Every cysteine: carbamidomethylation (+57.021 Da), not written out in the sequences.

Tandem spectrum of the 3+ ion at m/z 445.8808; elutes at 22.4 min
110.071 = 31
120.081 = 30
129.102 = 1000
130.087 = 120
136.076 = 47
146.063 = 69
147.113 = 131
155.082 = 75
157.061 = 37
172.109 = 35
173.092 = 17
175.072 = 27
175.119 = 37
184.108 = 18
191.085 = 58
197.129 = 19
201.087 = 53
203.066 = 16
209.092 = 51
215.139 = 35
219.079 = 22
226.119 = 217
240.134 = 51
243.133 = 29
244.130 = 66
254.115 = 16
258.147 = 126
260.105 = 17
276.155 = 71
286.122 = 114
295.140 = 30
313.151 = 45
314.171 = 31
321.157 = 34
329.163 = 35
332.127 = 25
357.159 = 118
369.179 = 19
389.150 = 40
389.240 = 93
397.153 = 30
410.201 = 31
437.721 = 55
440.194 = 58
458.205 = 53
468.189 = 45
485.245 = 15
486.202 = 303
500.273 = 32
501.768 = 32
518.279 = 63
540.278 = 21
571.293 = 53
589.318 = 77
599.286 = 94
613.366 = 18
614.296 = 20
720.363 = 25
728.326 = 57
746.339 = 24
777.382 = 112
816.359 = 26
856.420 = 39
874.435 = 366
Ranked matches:
- MSDKPGMAEIEK: very high
PTMs: none
Error: -0.3 ppm
Bond coverage: 10 of 11
Neutral mass: 1334.621 Da
Order not fixed by the main ion series: M1-S2
Fragment assignments:
129.102	y1-H2O
130.087	y1-NH3
147.113	y1
191.085	a2
219.079	b2
258.147	y2-H2O
260.105	internal GMA
276.155	y2
286.122	internal PGM
314.171	internal AEI
332.127	internal MAE
357.159	internal PGMA
389.150	internal GMAE
389.240	y3
437.721	y8++
486.202	internal PGMAE
500.273	y4-H2O
501.768	y9++
518.279	y4
589.318	y5
599.286	internal PGMAEI
720.363	y6
777.382	y7
856.420	y8-H2O
874.435	y8

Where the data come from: Recorded for this sample: run type: standard. Which fragmentation method? HCD. Origin: chemical peptide synthesis.